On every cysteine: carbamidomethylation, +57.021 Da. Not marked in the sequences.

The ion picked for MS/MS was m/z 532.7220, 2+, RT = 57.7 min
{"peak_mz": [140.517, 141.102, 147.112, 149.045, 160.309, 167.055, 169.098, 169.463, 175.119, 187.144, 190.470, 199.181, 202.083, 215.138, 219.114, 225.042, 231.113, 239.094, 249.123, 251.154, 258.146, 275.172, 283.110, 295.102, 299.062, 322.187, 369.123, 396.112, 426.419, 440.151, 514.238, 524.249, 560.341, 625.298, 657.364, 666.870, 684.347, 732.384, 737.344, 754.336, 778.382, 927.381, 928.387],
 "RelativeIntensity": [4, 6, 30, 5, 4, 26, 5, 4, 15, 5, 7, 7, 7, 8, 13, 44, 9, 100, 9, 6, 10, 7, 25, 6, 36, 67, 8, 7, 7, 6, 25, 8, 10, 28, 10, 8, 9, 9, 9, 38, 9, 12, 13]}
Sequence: M[Oxidation]YETSDFR, confident
Chemical formula: C45H65N11O17S; Calculated mass: 1063.4281 Da; Error: +1.3 ppm; Explained intensity: 27%; Bond coverage: 5 of 7; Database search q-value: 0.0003; Protein's organism: Bdellovibrio bacteriovorus; Measured neutral mass: 1063.429 Da; Order taken from the database: M1-Y2, S5-D6
Matched peaks: 175.119 [y1], 322.187 [y2], 524.249 [y4], 625.298 [y5], 754.336 [y6], 440.151 [b3], 283.110 [a2]

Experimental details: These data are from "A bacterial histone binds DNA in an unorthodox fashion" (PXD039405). Recorded for this sample: organism: Bdellovibrio bacteriovorus; material: cells; extract: whole cell extract; method: Q Exactive, HCD, 120 min gradient. Digested with trypsin. Fragmentation used: HCD.